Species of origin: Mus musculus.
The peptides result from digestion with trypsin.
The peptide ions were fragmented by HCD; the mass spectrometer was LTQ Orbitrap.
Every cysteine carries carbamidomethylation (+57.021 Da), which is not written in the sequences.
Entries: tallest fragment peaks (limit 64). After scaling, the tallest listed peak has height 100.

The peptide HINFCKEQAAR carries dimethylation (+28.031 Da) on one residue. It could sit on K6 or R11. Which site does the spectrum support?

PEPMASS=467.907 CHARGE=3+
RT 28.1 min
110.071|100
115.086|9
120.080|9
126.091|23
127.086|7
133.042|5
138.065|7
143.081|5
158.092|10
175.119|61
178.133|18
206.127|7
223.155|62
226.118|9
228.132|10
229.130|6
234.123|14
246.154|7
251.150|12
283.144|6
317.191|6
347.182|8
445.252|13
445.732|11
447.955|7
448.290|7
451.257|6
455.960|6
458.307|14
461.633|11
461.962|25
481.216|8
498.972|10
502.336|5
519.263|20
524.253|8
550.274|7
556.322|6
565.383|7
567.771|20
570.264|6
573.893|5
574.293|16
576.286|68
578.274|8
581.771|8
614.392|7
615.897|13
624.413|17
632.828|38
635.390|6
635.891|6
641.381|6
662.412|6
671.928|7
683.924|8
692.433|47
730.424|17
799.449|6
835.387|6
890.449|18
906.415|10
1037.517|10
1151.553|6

The site is K6, that is, HINFCK(me2)EQAAR. The modification must be on K6, not on R11, to fit y1 at 175.119, y4 at 445.252 and y5 at 574.293.

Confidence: 90%
Fragment matches: 110.071 = Imm-H, 115.086 = internal AA-CO, 120.080 = Imm-F, 133.042 = Imm-C(cam), 143.081 = internal AA, 158.092 = y1-NH3, 175.119 = y1, 223.155 = a2, 228.132 = internal IN, 229.130 = y2-NH3, 246.154 = y2, 251.150 = b2, 317.191 = y3, 347.182 = b3-H2O, 445.252 = y4, 445.732 = y7++, 519.263 = y8++, 567.771 = y9-NH3++, 570.264 = b9-NH3++, 574.293 = y5, 576.286 = y9++, 578.274 = internal NFCK(me2), 632.828 = y10++, 730.424 = y6, 890.449 = y7, 1037.517 = y8, 1151.553 = y9